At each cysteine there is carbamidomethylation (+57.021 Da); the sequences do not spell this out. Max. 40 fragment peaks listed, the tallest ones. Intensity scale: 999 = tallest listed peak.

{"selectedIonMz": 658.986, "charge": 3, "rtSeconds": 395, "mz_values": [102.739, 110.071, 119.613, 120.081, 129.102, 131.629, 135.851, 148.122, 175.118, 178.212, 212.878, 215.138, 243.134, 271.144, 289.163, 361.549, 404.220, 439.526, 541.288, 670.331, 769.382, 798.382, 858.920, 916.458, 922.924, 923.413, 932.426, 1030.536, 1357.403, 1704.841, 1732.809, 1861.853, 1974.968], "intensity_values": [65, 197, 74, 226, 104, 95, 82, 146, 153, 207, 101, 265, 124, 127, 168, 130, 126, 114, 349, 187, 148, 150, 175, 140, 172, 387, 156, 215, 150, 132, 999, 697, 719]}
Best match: LEASRPDFFNQEHQTR
ID confidence: 0.99
Could also be: none
Formula: C85H127N27O28 | Theoretical neutral mass: 1973.9344 Da | Explained intensity: 56% | Cleavages seen: 9 of 15 | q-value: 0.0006
Peak labels:
110.071  imm. H
120.081  imm. F
175.118  y1
215.138  a2
243.134  b2
271.144  y4^2
404.220  y3
541.288  y4
670.331  y5
769.382  b7
798.382  y6
916.458  b8
922.924  y15-17^2
1732.809  y14
1861.853  y15

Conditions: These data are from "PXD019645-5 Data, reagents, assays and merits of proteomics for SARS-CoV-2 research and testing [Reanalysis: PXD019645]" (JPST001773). The peptides result from digestion with trypsin. Instrument: Orbitrap Fusion Lumos.